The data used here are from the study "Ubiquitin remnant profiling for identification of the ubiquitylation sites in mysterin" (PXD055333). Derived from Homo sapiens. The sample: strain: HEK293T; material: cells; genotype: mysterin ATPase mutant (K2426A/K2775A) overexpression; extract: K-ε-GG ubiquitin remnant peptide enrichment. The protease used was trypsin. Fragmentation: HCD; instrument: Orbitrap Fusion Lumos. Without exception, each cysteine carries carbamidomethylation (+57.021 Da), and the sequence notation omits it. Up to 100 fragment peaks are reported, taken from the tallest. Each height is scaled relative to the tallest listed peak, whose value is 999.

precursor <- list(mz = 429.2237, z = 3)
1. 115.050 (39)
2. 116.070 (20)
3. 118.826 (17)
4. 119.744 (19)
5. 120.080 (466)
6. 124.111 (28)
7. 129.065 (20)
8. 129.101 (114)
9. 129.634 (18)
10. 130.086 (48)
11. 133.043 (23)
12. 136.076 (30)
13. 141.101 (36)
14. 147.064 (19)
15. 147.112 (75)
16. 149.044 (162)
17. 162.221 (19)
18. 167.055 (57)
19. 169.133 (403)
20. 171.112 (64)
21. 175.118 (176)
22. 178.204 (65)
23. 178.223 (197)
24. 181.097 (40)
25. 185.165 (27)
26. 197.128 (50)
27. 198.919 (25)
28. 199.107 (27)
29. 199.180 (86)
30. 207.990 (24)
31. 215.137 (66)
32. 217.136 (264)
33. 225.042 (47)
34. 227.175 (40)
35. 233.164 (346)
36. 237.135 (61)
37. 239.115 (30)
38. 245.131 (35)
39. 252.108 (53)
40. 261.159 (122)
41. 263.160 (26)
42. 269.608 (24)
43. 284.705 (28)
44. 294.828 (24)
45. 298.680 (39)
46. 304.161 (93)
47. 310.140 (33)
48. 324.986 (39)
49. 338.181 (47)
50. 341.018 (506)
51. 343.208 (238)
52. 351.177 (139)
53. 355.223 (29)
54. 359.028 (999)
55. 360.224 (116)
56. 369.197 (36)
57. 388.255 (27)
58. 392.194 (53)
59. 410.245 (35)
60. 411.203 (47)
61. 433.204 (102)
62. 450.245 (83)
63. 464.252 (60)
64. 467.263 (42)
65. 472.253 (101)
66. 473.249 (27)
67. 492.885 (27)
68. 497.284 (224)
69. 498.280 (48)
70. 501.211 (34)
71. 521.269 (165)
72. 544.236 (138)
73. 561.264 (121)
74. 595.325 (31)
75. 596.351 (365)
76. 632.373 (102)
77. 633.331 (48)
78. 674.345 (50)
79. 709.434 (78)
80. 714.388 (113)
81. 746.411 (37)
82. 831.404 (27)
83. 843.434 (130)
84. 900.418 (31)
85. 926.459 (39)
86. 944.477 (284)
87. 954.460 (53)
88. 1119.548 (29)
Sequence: IMPTEK(gg)EPAR
ID confidence: very strong, 99%
Error: -0.3 ppm
Backbone bonds with an ion: 7 of 9
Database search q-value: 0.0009
From protein: Sodium-coupled neutral amino acid transporter 3 (SLC38A3, Q99624)
Taxon: Homo sapiens
Matched peaks: 944.477: y7+; 217.136: a2+; 343.208: y3+; 175.118: y1+; 521.269: y8++; 843.434: y6+; 714.388: y5+; 472.253: y4+; 926.459: y7-H2O+; 245.131: b2+